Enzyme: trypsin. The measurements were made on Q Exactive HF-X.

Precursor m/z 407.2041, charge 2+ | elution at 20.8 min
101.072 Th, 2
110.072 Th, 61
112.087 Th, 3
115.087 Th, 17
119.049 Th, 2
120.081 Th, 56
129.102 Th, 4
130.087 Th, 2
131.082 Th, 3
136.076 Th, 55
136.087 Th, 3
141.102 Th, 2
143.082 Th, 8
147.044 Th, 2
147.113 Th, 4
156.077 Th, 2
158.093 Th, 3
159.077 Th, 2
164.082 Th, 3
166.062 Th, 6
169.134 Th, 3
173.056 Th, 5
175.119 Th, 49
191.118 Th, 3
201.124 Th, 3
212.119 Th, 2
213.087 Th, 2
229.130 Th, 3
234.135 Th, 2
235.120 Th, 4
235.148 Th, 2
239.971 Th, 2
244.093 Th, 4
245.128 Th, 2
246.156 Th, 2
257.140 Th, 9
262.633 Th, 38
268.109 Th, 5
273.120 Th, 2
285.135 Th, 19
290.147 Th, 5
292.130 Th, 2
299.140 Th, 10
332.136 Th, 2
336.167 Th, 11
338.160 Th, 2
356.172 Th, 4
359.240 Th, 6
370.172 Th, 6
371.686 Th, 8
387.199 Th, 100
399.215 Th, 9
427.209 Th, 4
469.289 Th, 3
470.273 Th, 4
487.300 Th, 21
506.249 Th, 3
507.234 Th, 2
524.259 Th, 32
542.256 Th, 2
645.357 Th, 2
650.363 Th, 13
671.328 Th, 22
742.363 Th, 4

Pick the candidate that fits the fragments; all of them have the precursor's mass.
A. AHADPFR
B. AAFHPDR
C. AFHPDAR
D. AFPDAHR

AAFHPDR, option B.

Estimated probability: 0.99
Peak labels: {"175.119": "y1", "387.199": "y3", "671.328": "y5", "336.167": "y5++", "742.363": "y6", "371.686": "y6++", "143.082": "b2", "290.147": "b3", "427.209": "b4", "524.259": "b5", "262.633": "b5++", "158.093": "y1-NH3", "273.120": "y2-NH3", "370.172": "y3-NH3", "507.234": "y4-NH3", "506.249": "b5-H2O", "115.087": "a2", "399.215": "a4", "213.087": "internal PD", "235.120": "internal HP", "257.140": "internal FH-CO", "285.135": "internal FH", "356.172": "internal AFH", "110.072": "Imm-H", "112.087": "Imm-R-NH3", "120.081": "Imm-F"}